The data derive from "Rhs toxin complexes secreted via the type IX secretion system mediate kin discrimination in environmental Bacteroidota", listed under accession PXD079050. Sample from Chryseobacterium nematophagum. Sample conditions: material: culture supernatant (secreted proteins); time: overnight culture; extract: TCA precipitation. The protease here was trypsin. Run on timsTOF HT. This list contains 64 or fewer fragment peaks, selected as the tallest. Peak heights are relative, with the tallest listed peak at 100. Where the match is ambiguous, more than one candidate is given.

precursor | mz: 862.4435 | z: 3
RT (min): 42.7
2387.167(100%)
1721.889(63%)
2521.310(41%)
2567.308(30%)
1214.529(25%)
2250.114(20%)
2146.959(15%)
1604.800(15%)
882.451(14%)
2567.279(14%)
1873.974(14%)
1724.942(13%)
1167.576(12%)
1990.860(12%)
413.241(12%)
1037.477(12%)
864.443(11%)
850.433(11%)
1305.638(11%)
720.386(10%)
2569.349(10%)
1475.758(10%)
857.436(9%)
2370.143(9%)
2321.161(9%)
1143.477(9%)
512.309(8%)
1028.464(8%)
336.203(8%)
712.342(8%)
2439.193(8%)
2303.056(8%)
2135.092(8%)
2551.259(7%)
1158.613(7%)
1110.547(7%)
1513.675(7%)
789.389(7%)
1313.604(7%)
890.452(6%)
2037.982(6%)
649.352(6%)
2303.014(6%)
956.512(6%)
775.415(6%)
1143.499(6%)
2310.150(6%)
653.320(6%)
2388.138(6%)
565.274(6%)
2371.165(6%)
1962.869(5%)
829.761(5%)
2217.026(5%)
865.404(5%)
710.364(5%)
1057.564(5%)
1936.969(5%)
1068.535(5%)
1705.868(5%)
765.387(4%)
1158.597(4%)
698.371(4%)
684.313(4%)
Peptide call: VVHDNFGIVEGLM(ox)TTVHATTATQK, 99%
Mods: oxidation on M13
Formula: C112H181N31O37S
Calculated monoisotopic mass: 2584.2955 Da
Error: +5.1 ppm
Share of listed intensity explained: 44%
Bonds covered: 18 of 23
Protein: Glyceraldehyde-3-phosphate dehydrogenase (gap, A0A3M7L5I1)
Measured neutral mass: 2584.309 Da
Stretches of unproven order: G7-I8, T20-Q23
Fragment assignments: b3 = 336.203 | b5 = 565.274 | y6 = 649.352 | y12^2 = 653.320 | b6 = 712.342 | y7 = 720.386 | y8 = 857.436 | b8-18 = 864.443 | b8-17 = 865.404 | b8 = 882.451 | y9 = 956.512 | y10 = 1057.564 | b10 = 1110.547 | y11 = 1158.613 | b11 = 1167.576 | y12 = 1305.638 | y14 = 1475.758 | y15 = 1604.800 | y18 = 1873.974 | b18 = 1936.969 | b19 = 2037.982 | y20 = 2135.092 | y21 = 2250.114 | y22-17 = 2370.143 | y22-17+i = 2371.165 | y22 = 2387.167 | b23 = 2439.193
Further peaks fit a co-eluting peptide: LVEAVADYDETLMEK (2+), giving b4 = 413.241 | b5 = 512.309 | b7 = 698.371 | y8 = 1028.464 | y10 = 1214.529 | y13 = 1513.675